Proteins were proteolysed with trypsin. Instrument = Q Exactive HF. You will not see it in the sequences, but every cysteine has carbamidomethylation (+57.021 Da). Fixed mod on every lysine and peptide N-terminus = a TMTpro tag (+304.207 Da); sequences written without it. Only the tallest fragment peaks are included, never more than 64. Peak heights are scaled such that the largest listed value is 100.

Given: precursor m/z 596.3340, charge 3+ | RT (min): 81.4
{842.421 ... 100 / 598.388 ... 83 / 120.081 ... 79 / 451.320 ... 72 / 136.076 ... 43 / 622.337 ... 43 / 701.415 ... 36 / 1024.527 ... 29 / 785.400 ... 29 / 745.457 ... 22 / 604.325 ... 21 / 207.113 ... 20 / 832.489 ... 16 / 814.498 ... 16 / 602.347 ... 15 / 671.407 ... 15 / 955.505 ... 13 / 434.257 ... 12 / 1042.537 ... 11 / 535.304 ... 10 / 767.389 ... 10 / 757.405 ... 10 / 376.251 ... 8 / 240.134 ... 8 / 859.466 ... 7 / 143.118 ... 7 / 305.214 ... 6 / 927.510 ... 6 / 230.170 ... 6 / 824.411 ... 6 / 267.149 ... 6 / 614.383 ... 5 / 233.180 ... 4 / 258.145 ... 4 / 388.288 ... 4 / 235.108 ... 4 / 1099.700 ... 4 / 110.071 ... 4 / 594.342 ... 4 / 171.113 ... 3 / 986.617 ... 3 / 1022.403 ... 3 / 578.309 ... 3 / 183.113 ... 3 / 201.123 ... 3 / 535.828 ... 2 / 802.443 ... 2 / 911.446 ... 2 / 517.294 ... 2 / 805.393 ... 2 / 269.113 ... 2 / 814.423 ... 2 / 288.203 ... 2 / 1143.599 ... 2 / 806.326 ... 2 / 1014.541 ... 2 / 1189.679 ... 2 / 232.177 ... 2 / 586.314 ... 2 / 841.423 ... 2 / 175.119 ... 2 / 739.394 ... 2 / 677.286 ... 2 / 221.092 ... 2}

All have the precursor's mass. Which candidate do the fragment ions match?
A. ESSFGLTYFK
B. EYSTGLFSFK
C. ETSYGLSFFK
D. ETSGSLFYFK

ETSYGLSFFK (C). b and y ions matched to peaks: 3 for A, 7 for B, 11 for C and 5 for D.

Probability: 99%
Labelled peaks:
| m/z | ion |
|---|---|
| 842.42 | b5 |
| 598.39 | y2 |
| 120.08 | immonium F |
| 451.32 | y1 |
| 136.08 | immonium Y |
| 622.34 | b3 |
| 1024.53 | b7-H2O |
| 785.40 | b4 |
| 745.46 | y3 |
| 604.33 | b3-H2O |
| 207.11 | int SF-CO |
| 832.49 | y4 |
| 955.51 | b6 |
| 434.26 | b1 |
| 1042.54 | b7 |
| 535.30 | b2 |
| 767.39 | b4-H2O |
| 757.41 | a4 |
| 240.13 | int GLS-H2O |
| 143.12 | int GL-CO |
| 305.21 | cleaved tag |
| 927.51 | a6 |
| 824.41 | b5-H2O |
| 258.15 | int GLS |
| 235.11 | int SF |
| 594.34 | a3 |
| 171.11 | int GL |
| 183.11 | int LS-H2O |
| 201.12 | int LS |
| 517.29 | b2-H2O |
| 814.42 | a5 |
| 1014.54 | a7 |
| 221.09 | int YG |